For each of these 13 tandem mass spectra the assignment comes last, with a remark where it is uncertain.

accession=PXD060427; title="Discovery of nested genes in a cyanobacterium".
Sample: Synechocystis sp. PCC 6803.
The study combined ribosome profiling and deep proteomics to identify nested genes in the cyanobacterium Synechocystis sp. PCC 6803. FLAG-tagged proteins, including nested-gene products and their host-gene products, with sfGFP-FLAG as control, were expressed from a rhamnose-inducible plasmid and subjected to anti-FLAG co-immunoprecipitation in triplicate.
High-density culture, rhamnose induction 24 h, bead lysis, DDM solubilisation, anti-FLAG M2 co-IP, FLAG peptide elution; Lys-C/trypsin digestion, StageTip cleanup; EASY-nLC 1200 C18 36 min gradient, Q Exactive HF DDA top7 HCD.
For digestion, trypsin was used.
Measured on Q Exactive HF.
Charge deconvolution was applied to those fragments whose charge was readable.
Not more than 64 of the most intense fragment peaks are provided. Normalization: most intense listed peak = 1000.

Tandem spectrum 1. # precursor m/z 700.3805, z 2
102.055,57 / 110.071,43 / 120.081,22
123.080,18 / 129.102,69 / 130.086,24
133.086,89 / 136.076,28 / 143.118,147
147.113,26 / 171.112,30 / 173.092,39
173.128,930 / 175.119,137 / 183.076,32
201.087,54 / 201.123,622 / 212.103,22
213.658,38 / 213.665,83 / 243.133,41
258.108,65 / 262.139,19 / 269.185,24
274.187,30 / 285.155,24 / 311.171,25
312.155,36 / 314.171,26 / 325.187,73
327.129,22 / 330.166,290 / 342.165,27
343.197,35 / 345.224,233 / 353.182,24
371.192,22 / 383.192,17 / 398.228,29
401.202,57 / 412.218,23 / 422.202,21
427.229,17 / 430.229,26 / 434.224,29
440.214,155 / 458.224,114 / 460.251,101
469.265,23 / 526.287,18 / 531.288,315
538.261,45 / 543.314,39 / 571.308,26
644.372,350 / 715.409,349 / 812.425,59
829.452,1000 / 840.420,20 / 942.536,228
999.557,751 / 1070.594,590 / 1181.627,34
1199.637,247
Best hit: SLEAGINALADAVR
ID confidence: 0.99
Modified residues: none; Bonds covered: 12 of 13
Labelled peaks: 102.055 imm E, 143.118 internal-GI-CO, 171.112 internal-GI, 173.092 internal-EA-CO, 173.128 a2, 175.119 y1, 183.076 internal-EA-H2O, 201.087 internal-EA, 201.123 b2, 243.133 internal-LE, 258.108 internal-EAG, 274.187 y2, 285.155 internal-GIN, 312.155 b3-H2O, 314.171 internal-LEA, 330.166 b3, 345.224 y3, 371.192 internal-LEAG, 383.192 b4-H2O, 401.202 b4, 430.229 a5, 440.214 b5-H2O, 458.224 b5, 460.251 y4, 531.288 y5, 543.314 a6, 571.308 b6, 644.372 y6, 715.409 y7, 812.425 y8-NH3, 829.452 y8, 942.536 y9, 999.557 y10, 1070.594 y11, 1181.627 y12-H2O, 1199.637 y12

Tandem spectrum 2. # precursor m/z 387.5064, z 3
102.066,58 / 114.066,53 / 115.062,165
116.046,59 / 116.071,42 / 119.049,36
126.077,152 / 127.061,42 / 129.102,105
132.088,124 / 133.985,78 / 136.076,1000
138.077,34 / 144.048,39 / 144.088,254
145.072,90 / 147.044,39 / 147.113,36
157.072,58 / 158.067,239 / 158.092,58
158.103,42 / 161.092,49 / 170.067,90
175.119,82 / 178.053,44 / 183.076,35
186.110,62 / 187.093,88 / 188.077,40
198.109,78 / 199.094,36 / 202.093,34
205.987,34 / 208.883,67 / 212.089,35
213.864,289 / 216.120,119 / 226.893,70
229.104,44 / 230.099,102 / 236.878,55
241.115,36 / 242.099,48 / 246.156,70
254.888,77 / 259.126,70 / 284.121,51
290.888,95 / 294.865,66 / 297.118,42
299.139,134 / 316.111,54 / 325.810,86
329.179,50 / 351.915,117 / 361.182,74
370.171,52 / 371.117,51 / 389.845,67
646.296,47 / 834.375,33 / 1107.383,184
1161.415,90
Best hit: YYSTSHQM(ox)K
ID confidence: 0.90
Modified residues: oxidation on M8; Bonds covered: 3 of 8
Labelled peaks: 129.102 y1-H2O, 136.076 imm Y, 147.113 y1, 299.139 a2, 646.296 y5, 834.375 y7

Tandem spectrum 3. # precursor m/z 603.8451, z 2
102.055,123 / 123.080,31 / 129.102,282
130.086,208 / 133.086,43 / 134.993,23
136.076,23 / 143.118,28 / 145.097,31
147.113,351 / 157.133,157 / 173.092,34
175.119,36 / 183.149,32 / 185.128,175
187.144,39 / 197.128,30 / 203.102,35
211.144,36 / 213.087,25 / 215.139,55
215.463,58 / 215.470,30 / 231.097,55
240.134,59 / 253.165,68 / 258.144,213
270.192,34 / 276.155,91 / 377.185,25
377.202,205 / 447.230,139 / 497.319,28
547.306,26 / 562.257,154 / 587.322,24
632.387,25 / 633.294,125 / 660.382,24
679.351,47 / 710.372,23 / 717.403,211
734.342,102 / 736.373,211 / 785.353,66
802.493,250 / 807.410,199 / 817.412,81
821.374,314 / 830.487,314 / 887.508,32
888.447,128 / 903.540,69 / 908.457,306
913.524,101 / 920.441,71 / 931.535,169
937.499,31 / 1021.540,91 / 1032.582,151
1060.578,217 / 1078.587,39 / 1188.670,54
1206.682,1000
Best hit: LRLNYGITEK
ID confidence: 0.99
Modified residues: none; Bonds covered: 7 of 9
Labelled peaks: 102.055 imm E, 129.102 y1-H2O, 130.086 y1-NH3, 136.076 imm Y, 147.113 y1, 253.165 b2-NH3, 258.144 y2-H2O, 270.192 b2, 276.155 y2, 377.202 y3, 497.319 b4, 547.306 y5, 632.387 a5, 660.382 b5, 710.372 y6, 717.403 b6, 802.493 a7, 830.487 b7, 903.540 a8, 913.524 b8-H2O, 931.535 b8, 937.499 y8, 1032.582 a9, 1060.578 b9, 1206.682 parent

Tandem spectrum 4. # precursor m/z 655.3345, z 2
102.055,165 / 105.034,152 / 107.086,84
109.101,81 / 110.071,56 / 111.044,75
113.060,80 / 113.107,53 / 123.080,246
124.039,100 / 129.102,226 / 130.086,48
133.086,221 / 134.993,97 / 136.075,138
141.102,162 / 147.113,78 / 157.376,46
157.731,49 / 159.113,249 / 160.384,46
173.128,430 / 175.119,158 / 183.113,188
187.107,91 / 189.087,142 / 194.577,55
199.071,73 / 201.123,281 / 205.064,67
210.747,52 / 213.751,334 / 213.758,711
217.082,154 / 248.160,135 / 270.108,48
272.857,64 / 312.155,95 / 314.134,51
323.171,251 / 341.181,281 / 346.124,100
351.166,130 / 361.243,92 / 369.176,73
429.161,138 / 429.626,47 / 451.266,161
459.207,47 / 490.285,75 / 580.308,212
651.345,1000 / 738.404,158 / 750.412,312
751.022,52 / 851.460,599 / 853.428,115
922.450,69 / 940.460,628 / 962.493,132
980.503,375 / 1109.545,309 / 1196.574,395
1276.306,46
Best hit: LSEETVAEYLR
ID confidence: 0.99
Modified residues: none; Bonds covered: 9 of 10
Labelled peaks: 102.055 imm E, 136.075 imm Y, 173.128 a2, 175.119 y1, 183.113 b2-H2O, 189.087 internal-SE-CO, 199.071 internal-SE-H2O, 201.123 b2, 217.082 internal-SE, 312.155 b3-H2O, 346.124 internal-SEE, 451.266 y3, 459.207 b4, 580.308 y4, 651.345 y5, 750.412 y6, 851.460 y7, 962.493 y8-H2O, 980.503 y8, 1109.545 y9, 1196.574 y10

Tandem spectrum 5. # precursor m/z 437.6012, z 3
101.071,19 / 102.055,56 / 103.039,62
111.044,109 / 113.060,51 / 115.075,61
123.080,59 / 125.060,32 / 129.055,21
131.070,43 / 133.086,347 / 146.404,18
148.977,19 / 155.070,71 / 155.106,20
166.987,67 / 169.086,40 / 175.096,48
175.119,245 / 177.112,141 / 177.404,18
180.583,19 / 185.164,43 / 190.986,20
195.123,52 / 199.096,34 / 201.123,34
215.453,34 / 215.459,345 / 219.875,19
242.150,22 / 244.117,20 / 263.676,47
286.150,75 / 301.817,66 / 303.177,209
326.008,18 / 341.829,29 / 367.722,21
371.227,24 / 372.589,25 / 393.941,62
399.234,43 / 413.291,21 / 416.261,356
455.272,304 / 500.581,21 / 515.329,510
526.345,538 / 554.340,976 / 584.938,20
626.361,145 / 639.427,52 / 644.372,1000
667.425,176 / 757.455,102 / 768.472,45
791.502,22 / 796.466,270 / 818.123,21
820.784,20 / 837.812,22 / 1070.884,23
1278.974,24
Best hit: LRVGQLTGTIPR
ID confidence: 0.75
Labelled peaks: 101.071 imm Q, 175.119 y1, 526.345 a5, 554.340 b5, 626.361 y6-H2O, 639.427 a6, 644.372 y6, 667.425 b6, 757.455 y7, 768.472 b7

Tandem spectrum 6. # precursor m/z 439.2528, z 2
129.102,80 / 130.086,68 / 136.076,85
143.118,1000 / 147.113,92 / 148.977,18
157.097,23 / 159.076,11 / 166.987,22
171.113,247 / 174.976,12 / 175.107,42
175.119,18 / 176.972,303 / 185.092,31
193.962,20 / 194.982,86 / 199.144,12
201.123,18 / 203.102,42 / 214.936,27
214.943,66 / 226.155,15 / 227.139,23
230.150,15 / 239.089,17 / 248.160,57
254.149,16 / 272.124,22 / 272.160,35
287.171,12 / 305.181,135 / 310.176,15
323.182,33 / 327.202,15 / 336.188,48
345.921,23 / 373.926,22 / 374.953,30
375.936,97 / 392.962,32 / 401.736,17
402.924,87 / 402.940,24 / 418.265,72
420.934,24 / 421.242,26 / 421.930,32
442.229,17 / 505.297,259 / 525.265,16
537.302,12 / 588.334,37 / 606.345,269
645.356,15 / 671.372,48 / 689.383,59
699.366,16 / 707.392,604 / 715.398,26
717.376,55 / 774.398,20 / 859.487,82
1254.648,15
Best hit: GLTTSLGTK
ID confidence: 0.99
Modified residues: none; Bonds covered: 7 of 8
Labelled peaks: 129.102 y1-H2O, 130.086 y1-NH3, 143.118 a2, 147.113 y1, 159.076 internal-GT, 171.113 b2, 175.107 internal-TT-CO, 185.092 internal-TT-H2O, 201.123 y4-NH3^2+, 203.102 internal-TT, 230.150 y2-H2O, 248.160 y2, 254.149 b3-H2O, 272.160 b3, 287.171 y3-H2O, 305.181 y3, 401.736 y8-H2O^2+, 418.265 y4, 442.229 b5-H2O, 505.297 y5, 588.334 y6-H2O, 606.345 y6, 689.383 y7-H2O, 707.392 y7

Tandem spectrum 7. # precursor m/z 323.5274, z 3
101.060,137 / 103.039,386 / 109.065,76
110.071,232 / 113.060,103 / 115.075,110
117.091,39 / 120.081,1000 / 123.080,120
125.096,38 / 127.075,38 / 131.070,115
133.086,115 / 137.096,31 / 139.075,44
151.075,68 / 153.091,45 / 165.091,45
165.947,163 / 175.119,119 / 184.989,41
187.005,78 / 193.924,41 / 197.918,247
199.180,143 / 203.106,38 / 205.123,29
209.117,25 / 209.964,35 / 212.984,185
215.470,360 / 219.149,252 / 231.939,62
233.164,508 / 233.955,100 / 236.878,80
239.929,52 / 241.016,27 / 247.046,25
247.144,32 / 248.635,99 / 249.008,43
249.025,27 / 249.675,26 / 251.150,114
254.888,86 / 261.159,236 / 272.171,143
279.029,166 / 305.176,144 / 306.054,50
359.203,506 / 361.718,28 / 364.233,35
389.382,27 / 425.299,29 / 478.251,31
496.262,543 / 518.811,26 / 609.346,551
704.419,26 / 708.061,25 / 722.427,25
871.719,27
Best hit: VFLLHSPR
ID confidence: 0.99
Modified residues: none; Bonds covered: 6 of 7
Labelled peaks: 110.071 imm H, 120.081 imm F, 175.119 y1, 219.149 a2, 233.164 internal-FL-CO, 247.144 b2, 248.635 y4^2+, 251.150 internal-LH, 261.159 internal-FL, 272.171 y2, 305.176 y5^2+, 359.203 y3, 361.718 y6^2+, 364.233 internal-LLH, 478.251 y4-H2O, 496.262 y4, 609.346 y5, 704.419 y6-H2O, 722.427 y6

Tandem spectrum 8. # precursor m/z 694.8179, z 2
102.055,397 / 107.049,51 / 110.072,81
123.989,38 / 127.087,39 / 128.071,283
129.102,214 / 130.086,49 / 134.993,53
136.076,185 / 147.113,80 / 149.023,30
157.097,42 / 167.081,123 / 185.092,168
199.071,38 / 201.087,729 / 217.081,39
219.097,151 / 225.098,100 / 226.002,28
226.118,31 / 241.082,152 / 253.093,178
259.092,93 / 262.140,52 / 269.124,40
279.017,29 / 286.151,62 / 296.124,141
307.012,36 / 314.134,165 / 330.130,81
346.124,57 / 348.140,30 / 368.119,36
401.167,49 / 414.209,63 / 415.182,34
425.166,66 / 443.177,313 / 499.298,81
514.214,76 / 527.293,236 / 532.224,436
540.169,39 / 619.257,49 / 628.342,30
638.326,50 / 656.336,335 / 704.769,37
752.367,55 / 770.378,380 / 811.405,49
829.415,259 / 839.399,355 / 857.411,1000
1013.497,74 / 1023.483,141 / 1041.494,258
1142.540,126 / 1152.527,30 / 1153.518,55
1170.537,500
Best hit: ERQLENSPSEEA
ID confidence: 0.99
Modified residues: none; Bonds covered: 8 of 11
Labelled peaks: 102.055 a1, 157.097 internal-SP-CO, 167.081 internal-SP-H2O, 185.092 internal-SP, 199.071 internal-SE-H2O, 201.087 y2-H2O, 217.081 internal-SE, 219.097 y2, 241.082 internal-EE-H2O, 259.092 internal-EE, 269.124 b2-NH3, 286.151 b2, 296.124 internal-PSE-H2O, 314.134 internal-PSE, 330.130 y3-H2O, 346.124 internal-SEE, 348.140 y3, 401.167 internal-SPSE, 414.209 b3, 443.177 internal-PSEE, 499.298 a4, 514.214 y5-H2O, 527.293 b4, 532.224 y5, 619.257 y6, 628.342 a5, 638.326 b5-H2O, 656.336 b5, 752.367 b6-H2O, 770.378 b6, 829.415 a7, 839.399 b7-H2O, 857.411 b7, 1013.497 a9, 1023.483 b9-H2O, 1041.494 b9, 1142.540 a10, 1152.527 b10-H2O, 1153.518 b10-NH3, 1170.537 b10

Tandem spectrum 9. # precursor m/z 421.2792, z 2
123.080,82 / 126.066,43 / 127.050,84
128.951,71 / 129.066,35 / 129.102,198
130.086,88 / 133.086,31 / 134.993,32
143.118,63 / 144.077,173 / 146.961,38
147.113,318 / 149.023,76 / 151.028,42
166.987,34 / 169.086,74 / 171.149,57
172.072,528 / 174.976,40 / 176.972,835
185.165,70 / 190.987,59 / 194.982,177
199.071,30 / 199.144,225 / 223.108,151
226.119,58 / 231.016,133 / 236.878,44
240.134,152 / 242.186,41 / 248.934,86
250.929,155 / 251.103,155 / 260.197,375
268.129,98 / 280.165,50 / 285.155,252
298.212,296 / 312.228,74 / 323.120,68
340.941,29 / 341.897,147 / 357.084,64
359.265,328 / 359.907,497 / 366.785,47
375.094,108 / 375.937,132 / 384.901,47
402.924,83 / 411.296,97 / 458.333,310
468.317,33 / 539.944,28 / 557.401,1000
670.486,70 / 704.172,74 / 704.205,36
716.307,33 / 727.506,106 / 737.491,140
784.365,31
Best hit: NGIVVVIK
ID confidence: 0.99
Modified residues: none; Bonds covered: 7 of 7
Labelled peaks: 129.102 y1-H2O, 130.086 y1-NH3, 144.077 a2, 147.113 y1, 172.072 b2, 242.186 y2-H2O, 260.197 y2, 268.129 b3-NH3, 285.155 b3, 298.212 internal-VVV, 312.228 internal-IVV, 359.265 y3, 411.296 internal-IVVV, 458.333 y4, 557.401 y5, 670.486 y6, 727.506 y7

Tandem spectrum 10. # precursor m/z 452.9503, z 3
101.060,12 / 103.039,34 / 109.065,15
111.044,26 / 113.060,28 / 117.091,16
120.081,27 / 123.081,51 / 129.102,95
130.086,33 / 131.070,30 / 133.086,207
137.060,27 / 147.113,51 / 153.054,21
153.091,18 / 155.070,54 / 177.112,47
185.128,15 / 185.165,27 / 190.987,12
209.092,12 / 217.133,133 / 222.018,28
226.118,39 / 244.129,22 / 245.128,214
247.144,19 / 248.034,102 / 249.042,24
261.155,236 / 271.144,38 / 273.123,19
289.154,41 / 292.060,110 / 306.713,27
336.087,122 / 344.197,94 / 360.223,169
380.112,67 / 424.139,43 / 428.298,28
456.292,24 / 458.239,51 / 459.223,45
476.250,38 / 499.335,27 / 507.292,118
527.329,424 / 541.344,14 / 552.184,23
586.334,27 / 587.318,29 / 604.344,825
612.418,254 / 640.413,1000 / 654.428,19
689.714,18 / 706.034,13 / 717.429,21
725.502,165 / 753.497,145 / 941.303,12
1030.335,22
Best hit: SRLVALLPFVNK
ID confidence: 0.99
Modified residues: none; Bonds covered: 8 of 11
Labelled peaks: 120.081 imm F, 129.102 y1-H2O, 130.086 y1-NH3, 147.113 y1, 185.128 internal-AL, 217.133 internal-PF-CO, 244.129 y2-NH3, 245.128 internal-PF, 247.144 internal-FV, 261.155 y2, 344.197 internal-PFV, 360.223 y3, 428.298 a4, 456.292 b4, 458.239 internal-PFVN, 499.335 a5, 507.292 y4, 527.329 b5, 587.318 y5-NH3, 604.344 y5, 612.418 a6, 640.413 b6, 717.429 y6, 725.502 a7, 753.497 b7

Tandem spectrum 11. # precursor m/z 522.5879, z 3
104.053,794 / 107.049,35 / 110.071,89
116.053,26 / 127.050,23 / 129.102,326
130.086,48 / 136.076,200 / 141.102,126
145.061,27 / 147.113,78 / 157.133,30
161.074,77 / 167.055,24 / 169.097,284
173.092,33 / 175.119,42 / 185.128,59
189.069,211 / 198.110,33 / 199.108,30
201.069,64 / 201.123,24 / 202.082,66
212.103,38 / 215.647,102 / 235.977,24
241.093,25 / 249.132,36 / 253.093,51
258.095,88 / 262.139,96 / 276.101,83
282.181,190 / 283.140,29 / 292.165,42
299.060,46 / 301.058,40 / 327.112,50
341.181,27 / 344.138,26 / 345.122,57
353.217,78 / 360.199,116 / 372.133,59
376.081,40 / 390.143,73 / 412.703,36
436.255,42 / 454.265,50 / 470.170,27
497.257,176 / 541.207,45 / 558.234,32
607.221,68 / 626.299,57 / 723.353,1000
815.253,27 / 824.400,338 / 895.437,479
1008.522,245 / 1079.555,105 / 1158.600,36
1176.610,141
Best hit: MGSNPALATPEHGQR
ID confidence: 0.99
Modified residues: none; Bonds covered: 12 of 14
Labelled peaks: 104.053 imm M, 110.071 imm H, 127.050 internal-GS-H2O, 141.102 internal-PA-CO, 145.061 internal-GS, 157.133 internal-AL-CO, 161.074 a2, 169.097 internal-PA, 173.092 internal-AT, 175.119 y1, 185.128 internal-AL, 189.069 b2, 199.108 internal-TP, 202.082 internal-SN, 212.103 internal-NP, 249.132 y4^2+, 276.101 b3, 282.181 internal-PAL, 283.140 internal-NPA, 353.217 internal-PALA, 360.199 y3, 372.133 b4-H2O, 390.143 b4, 412.703 y7^2+, 454.265 internal-PALAT, 470.170 b5-NH3, 497.257 y4, 541.207 b6-NH3, 558.234 b6, 626.299 y5, 723.353 y6, 824.400 y7, 895.437 y8, 1008.522 y9, 1079.555 y10, 1158.600 y11-H2O, 1176.610 y11

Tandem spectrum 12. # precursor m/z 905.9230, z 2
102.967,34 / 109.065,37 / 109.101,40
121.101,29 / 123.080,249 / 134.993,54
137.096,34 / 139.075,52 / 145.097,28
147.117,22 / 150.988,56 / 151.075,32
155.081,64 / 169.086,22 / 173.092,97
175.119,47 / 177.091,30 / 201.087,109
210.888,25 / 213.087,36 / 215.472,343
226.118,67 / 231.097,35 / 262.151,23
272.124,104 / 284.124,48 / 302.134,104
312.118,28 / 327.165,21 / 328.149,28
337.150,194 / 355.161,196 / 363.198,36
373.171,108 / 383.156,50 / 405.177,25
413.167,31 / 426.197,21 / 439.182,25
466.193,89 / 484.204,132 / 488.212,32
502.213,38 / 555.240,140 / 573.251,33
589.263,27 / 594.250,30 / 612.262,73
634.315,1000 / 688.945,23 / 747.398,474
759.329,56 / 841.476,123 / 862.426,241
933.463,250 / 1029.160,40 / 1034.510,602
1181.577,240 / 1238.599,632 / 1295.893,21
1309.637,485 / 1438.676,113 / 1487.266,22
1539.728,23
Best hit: EAATEAGFTADIPSSTSR
ID confidence: 0.99
Modified residues: none; Bonds covered: 14 of 17
Labelled peaks: 173.092 a2, 175.119 y1, 201.087 b2, 213.087 internal-TE-H2O, 231.097 internal-TE, 262.151 y2, 272.124 b3, 284.124 internal-ATE-H2O, 302.134 internal-ATE, 355.161 b4-H2O, 363.198 y3, 373.171 b4, 405.177 internal-EAGF, 484.204 b5-H2O, 502.213 b5, 555.240 b6-H2O, 573.251 b6, 612.262 b7-H2O, 634.315 y6, 747.398 y7, 759.329 b8-H2O, 862.426 y8, 933.463 y9, 1034.510 y10, 1181.577 y11, 1238.599 y12, 1309.637 y13, 1438.676 y14, 1539.728 y15

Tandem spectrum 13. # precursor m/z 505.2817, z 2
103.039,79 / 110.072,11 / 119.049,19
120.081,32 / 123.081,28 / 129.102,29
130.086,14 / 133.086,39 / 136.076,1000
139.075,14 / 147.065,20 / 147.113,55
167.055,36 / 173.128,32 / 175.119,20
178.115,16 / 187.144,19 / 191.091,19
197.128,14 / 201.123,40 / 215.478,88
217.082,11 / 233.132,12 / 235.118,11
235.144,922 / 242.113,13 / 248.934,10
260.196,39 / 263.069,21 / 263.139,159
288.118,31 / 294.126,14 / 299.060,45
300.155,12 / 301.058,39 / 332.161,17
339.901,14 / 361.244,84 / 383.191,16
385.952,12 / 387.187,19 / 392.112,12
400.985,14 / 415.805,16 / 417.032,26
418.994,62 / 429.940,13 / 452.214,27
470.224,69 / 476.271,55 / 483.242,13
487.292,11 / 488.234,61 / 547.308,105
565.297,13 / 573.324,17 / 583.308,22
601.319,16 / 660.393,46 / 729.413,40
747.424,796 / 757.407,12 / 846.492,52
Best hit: YVSLADTIK
ID confidence: 0.99
Modified residues: none; Bonds covered: 8 of 8
Labelled peaks: 129.102 y1-H2O, 130.086 y1-NH3, 136.076 imm Y, 147.113 y1, 173.128 internal-SL-CO, 201.123 internal-SL, 217.082 internal-DT, 235.144 a2, 260.196 y2, 263.139 b2, 288.118 internal-ADT, 300.155 internal-LAD, 332.161 b3-H2O, 361.244 y3, 387.187 internal-SLAD, 476.271 y4, 547.308 y5, 660.393 y6, 729.413 y7-H2O, 747.424 y7, 846.492 y8